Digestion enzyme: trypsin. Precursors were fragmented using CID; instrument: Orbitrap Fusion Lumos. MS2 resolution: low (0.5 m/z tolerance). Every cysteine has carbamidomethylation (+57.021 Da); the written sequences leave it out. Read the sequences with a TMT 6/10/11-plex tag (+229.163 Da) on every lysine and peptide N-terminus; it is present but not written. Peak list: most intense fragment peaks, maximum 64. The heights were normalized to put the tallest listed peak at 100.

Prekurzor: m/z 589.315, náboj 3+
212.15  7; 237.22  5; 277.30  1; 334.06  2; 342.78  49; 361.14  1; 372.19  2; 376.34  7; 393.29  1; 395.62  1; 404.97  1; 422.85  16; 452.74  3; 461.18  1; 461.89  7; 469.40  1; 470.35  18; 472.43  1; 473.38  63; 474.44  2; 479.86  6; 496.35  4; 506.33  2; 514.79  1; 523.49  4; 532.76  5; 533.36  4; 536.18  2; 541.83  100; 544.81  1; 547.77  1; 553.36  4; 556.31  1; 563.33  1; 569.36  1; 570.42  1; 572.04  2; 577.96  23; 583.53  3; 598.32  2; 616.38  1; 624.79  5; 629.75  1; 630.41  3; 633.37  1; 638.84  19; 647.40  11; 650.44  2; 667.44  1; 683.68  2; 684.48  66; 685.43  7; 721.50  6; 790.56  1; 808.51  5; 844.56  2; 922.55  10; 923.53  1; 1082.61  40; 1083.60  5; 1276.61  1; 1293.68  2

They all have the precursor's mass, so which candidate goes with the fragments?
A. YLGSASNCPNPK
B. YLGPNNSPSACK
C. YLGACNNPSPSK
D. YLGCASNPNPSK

A: YLGSASNCPNPK.

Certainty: confident, 99%
Identified fragments: 376.34 = y1 +K, 473.38 = y2 +P, 237.22 = y2++, 684.48 = y4 +PN, 342.78 = y4++, 844.56 = y5 +C, 422.85 = y5++, 479.86 = y6++ +N, 523.49 = y7++ +S, 506.33 = b2 +YL, 650.44 = b4 +GS, 721.50 = b5 +A, 808.51 = b6 +S, 922.55 = b7 +N, 461.89 = b7++, 1082.61 = b8 +C, 541.83 = b8++, 1293.68 = b10 +PN, 647.40 = b10++, 452.74 = b7-H2O++, 532.76 = b8-H2O++, 583.53 = parent-H2O+++, 474.44 = y2 13C, 685.43 = y4 13C, 923.53 = b7 13C, 1083.60 = b8 13C